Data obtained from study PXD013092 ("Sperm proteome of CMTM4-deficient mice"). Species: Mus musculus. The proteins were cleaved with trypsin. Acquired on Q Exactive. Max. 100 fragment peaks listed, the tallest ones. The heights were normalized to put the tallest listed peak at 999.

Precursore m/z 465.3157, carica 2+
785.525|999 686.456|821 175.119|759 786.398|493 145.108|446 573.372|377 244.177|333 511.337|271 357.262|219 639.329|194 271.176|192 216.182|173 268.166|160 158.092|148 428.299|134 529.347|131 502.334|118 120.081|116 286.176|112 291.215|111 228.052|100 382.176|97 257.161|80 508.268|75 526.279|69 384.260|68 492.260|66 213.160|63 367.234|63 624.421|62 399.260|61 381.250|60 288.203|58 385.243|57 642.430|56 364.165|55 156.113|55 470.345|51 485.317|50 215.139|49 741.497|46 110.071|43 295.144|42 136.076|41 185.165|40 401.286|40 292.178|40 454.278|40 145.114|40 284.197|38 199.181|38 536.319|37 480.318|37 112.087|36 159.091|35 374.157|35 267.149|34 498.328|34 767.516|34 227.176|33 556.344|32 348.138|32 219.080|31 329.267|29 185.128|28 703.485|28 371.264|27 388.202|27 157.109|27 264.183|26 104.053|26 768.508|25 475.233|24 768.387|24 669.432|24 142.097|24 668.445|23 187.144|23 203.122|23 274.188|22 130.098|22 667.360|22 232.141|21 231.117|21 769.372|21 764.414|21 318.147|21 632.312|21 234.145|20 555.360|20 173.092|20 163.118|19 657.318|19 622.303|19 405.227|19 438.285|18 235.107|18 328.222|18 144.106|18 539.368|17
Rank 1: (+144.10)-VIATLLR (70%) or (+144.10)-VLATLLR (30%)
Mass alone cannot separate the I and L versions.
Measured neutral mass: 928.617 Da
Peak identities (best match):
175.119  y1
288.203  y2
401.286  y3
502.334  y4
573.372  y5
686.456  y6
244.177  b1
357.262  b2
428.299  b3
529.347  b4
642.430  b5
157.109  y1-H2O
158.092  y1-NH3
271.176  y2-NH3
384.260  y3-NH3
555.360  y5-H2O
556.344  y5-NH3
668.445  y6-H2O
669.432  y6-NH3
511.337  b4-H2O
624.421  b5-H2O
216.182  a1
329.267  a2
173.092  int. AT
185.128  int. IA
187.144  int. TL-CO
199.181  int. LL-CO
215.139  int. TL
227.176  int. LL
268.166  int. IAT-H2O
286.176  int. IAT
328.222  int. TLL
399.260  int. IATL
112.087  imm(R-NH3)
145.108  tag ion